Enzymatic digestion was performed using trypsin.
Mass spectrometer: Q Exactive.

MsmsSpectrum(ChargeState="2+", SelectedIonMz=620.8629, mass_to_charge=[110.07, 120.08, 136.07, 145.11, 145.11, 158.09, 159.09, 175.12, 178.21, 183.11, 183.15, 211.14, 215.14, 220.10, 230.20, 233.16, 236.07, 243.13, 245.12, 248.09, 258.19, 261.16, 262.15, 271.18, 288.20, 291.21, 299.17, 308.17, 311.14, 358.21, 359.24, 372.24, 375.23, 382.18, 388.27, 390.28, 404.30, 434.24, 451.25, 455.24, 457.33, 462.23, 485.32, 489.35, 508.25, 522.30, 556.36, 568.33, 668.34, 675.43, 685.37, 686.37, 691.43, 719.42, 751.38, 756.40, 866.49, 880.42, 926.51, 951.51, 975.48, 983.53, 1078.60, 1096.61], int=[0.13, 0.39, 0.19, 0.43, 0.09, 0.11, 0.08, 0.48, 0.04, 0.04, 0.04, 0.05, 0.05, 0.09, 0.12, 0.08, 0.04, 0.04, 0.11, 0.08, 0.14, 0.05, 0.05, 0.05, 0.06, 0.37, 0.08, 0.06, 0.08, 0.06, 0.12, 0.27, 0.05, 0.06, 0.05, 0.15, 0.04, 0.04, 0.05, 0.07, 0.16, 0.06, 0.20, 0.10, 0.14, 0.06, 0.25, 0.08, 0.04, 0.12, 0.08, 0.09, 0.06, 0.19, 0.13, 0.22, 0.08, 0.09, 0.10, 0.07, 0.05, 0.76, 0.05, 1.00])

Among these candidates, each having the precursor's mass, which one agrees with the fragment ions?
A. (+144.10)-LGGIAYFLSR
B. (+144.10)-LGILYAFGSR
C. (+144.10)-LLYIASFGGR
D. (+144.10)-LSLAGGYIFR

Which one? A, (+144.10)-LGGIAYFLSR. Compare the matched b and y ions: 14 for A, 5 for B, 3 for C and 3 for D.

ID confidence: 99%
Assignments:
immonium F: 120.08
immonium Y: 136.07
intact tag: 145.11
y1-NH3: 158.09
y1: 175.12
a1: 230.20
int(FL-CO): 233.16
y2-NH3: 245.12
b1: 258.19
int(FL): 261.16
y2: 262.15
int(GGIA): 299.17
int(YF): 311.14
y3-NH3: 358.21
b3: 372.24
y3: 375.23
int(AYF): 382.18
y8-NH3^2: 455.24
a4: 457.33
b4: 485.32
y4: 522.30
b5: 556.36
y5-NH3: 668.34
y5: 685.37
a6: 691.43
b6: 719.42
y6: 756.40
b7: 866.49
y8: 926.51
y9: 983.53